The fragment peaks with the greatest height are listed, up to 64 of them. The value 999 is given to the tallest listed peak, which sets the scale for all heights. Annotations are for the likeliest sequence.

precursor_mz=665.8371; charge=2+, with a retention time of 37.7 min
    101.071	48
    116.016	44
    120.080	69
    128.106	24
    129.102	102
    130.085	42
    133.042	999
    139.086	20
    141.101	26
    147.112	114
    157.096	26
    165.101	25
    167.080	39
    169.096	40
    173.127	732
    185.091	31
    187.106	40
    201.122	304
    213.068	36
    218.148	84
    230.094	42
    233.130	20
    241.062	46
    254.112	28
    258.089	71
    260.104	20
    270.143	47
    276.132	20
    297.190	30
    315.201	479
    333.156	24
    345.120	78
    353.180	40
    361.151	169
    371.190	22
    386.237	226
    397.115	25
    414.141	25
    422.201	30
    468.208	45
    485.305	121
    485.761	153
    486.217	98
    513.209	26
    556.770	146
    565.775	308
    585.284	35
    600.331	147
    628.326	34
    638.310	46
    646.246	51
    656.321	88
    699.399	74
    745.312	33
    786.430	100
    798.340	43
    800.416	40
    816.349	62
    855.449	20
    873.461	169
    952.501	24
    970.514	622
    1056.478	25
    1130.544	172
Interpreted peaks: 147.112 -> y1 | 218.148 -> y2 | 315.201 -> y3 | 386.237 -> y4 | 485.305 -> y5 | 600.331 -> y6 | 699.399 -> y7 | 786.430 -> y8 | 873.461 -> y9 | 970.514 -> y10 | 485.761 -> y10²⁺ | 1130.544 -> y11 | 565.775 -> y11²⁺ | 201.122 -> b2 | 361.151 -> b3 | 129.102 -> y1-H2O | 130.085 -> y1-NH3 | 297.190 -> y3-H2O | 855.449 -> y9-H2O | 952.501 -> y10-H2O | 556.770 -> y11-H2O²⁺ | 173.127 -> a2 | 333.156 -> a3 | 141.101 -> AP-CO internal | 157.096 -> PS-CO internal | 167.080 -> PS-H2O internal | 169.096 -> AP internal | 185.091 -> PS internal | 187.106 -> SV internal | 230.094 -> C[+57.0215]P-CO internal | 258.089 -> C[+57.0215]P internal | 260.104 -> VC[+57.0215] internal | 345.120 -> C[+57.0215]PS internal | 371.190 -> PSSV internal | 486.217 -> PSSVD internal | 585.284 -> PSSVDV internal | 133.042 -> immonium C(cam)
Top hit: TVC[+57.0215]PSSVDVAPAK - almost certain
Formula: C56H95N15O20S; Monoisotopic mass: 1329.6599 Da; Precursor error: -0.2 ppm; Intensity explained: 85%; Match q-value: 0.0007; Protein: Calpastatin (cast, A0A671UB59); Organism: Sparus aurata

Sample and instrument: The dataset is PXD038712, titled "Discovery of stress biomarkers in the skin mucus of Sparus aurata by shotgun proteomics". organism=Sparus aurata. Proteins were cut into peptides with trypsin. Run on Q Exactive.